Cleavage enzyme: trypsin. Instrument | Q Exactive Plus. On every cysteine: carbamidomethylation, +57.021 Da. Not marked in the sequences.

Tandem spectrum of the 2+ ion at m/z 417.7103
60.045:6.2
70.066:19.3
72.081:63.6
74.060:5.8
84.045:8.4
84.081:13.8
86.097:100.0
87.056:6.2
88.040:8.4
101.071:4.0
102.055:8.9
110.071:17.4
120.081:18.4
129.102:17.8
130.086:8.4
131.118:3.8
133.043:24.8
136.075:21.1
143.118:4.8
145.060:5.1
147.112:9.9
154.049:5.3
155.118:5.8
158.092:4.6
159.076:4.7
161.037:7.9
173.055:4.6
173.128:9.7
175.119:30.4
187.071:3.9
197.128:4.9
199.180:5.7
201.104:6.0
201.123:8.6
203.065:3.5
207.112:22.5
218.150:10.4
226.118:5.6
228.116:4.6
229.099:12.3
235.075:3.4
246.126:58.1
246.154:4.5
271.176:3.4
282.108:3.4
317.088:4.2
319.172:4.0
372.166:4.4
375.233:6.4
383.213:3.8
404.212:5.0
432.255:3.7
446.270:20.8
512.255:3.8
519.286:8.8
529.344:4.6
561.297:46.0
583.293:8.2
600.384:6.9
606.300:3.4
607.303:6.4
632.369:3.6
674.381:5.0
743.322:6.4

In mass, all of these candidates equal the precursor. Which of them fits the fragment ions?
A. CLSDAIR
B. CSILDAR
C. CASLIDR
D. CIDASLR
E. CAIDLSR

(D)

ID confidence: high
What each peak is:
- imm S, 60.045
- imm L/I, 86.097
- imm D, 88.040
- a1, 133.043
- y1-NH3, 158.092
- y1, 175.119
- a2, 246.126
- y2-NH3, 271.176
- y3, 375.233
- y4, 446.270
- y5, 561.297
- y6, 674.381